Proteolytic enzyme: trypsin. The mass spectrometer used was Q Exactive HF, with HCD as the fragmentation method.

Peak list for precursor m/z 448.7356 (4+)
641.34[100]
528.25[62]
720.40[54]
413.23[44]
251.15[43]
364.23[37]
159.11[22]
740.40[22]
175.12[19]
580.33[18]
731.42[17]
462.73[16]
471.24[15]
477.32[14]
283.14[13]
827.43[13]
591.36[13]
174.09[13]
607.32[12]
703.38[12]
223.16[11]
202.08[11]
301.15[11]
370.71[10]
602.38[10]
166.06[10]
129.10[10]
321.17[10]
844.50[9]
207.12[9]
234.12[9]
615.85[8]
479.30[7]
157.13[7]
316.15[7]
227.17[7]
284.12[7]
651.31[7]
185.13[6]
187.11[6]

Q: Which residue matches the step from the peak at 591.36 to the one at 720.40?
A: gap=129.04; residue=glutamate (E); residue mass=129.04

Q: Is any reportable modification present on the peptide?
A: None.

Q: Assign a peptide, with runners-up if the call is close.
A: LHILNEMNSVIDTHR
P(correct): 99%

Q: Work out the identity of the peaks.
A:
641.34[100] y5
528.25[62] y4
720.40[54] b6
413.23[44] y3
251.15[43] b2
364.23[37] b3
159.11[22] internal SV-28
740.40[22] y6
175.12[19] y1
580.33[18] ?
731.42[17] ?
462.73[16] y8-17^2+
471.24[15] y8^2+
477.32[14] b4
283.14[13] internal NSV-18
827.43[13] y7
591.36[13] b5
174.09[13] internal NS-28
607.32[12] ?
703.38[12] b6-17
223.16[11] a2
202.08[11] internal NS
301.15[11] internal NSV
370.71[10] y6^2+
602.38[10] ?
166.06[10] ?
129.10[10] ?
321.17[10] y5^2+
844.50[9] ?
207.12[9] y3^2+
234.12[9] ?
615.85[8] ?
479.30[7] ?
157.13[7] ?
316.15[7] ?
227.17[7] ?
284.12[7] ?
651.31[7] ?
185.13[6] ?
187.11[6] internal SV

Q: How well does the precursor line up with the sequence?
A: Error +2.0 ppm vs. calculated m/z 448.7347.

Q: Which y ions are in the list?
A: y1, y3, y4, y5, y6, y7 and y8.

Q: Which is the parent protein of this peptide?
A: S1 RNA-binding domain-containing protein (JAZ07_11485, A0A9E4N3M8, Candidatus Thiodiazotropha), residues 84 to 98.

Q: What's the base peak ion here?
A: The peak at m/z 641.34 is y5: the last 5 residues (IDTHR), charge 1+.